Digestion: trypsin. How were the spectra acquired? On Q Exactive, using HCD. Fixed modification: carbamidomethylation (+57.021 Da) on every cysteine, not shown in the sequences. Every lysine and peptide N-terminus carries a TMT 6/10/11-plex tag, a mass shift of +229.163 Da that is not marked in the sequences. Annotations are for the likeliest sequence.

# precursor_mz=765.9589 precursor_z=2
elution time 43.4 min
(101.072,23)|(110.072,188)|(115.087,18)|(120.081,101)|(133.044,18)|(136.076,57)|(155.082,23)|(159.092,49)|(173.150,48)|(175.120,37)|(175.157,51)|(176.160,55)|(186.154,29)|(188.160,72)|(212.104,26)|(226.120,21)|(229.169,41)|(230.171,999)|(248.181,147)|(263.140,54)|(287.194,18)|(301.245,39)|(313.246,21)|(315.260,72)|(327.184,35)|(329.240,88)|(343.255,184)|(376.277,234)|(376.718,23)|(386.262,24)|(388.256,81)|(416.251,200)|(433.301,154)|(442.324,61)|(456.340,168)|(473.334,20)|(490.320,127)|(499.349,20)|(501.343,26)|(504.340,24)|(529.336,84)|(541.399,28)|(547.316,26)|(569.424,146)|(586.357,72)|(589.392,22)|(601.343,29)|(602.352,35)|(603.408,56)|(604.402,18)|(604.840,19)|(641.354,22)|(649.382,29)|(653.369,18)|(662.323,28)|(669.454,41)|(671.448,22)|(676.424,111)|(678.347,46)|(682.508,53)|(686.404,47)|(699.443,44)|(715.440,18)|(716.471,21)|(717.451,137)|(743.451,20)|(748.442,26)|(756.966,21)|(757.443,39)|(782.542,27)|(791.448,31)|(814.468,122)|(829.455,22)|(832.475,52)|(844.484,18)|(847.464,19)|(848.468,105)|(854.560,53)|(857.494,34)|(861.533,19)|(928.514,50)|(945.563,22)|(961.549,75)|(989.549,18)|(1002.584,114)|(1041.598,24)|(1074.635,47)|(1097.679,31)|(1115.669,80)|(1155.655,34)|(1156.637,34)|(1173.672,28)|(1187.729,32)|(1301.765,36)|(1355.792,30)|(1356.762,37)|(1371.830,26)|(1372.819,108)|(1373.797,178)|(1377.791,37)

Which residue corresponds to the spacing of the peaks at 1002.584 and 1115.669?
The residue mass of leucine or isoleucine (L/I) is 113.084, which matches the gap of 113.085.

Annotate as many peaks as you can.
376.277 (y1 +K), 490.320 (y2 +N), 603.408 (y3 +L), 717.451 (y4 +N), 832.475 (y5 +D), 945.563 (y6 +L), 1002.584 (y7 +G), 1115.669 (y8 +L), 416.251 (b1 +W), 529.336 (b2 +L), 586.357 (b3 +G), 699.443 (b4 +L), 814.468 (b5 +D), 928.514 (b6 +N), 1041.598 (b7 +L), 1155.655 (b8 +N), 388.256 (a1), 501.343 (a2), 671.448 (a4), 757.443 (p-NH3^2+), 159.092 (W immonium), 230.171 (intact tag)

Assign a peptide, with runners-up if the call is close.
WLGLDNLNK (firm, 99%)

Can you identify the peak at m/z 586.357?
m/z 586.357 is due to b3, that is, the first 3 residues (WLG), charge 1+.

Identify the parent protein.
Tenascin (TNC, P24821), residues 2055 to 2063.

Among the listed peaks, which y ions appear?
y1, y2, y3, y4, y5, y6, y7 and y8.